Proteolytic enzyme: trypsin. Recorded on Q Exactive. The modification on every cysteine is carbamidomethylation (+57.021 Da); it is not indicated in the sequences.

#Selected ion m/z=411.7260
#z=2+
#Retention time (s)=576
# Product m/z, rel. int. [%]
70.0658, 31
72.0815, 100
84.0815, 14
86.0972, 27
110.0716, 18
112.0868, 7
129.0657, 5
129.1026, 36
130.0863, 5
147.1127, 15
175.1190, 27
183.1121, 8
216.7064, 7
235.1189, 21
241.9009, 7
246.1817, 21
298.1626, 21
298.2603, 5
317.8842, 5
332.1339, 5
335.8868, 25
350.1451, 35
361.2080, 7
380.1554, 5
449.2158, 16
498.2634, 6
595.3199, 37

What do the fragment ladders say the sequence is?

The precursor has m/z 411.7260 and charge 2+, which gives a neutral mass of 821.437 Da.

The y series goes from the C-terminus, and its starting value is water plus a proton (19.018):
y1 147.1127: +128.0949 = K
y2 246.1817: +99.0690 = V
y3 361.2080: +115.0263 = D
y4 498.2634: +137.0554 = H
y5 595.3199: +97.0565 = P
Subtracting the last y ion from MH+: 227.12 = a gap, perhaps A + R, or L/I + N, or Q + V

Combined: <227.12>PHDVK. These steps give only the mass of each gap.

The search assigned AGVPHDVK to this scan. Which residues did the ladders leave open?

Gap 227.12 -> AGV (227.127)
Peptide mass: 821.440 Da (calculated).

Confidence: confident
Assignments: 147.1127 is y1 | 246.1817 is y2 | 361.2080 is y3 | 498.2634 is y4 | 595.3199 is y5 | 298.1626 is y5^2+ | 129.0657 is b2 | 129.1026 is y1-H2O | 130.0863 is y1-NH3 | 235.1189 is PH internal | 350.1451 is PHD internal | 449.2158 is VPHD internal | 70.0658 is P immonium | 72.0815 is V immonium | 84.0815 is K-NH3 immonium | 110.0716 is H immonium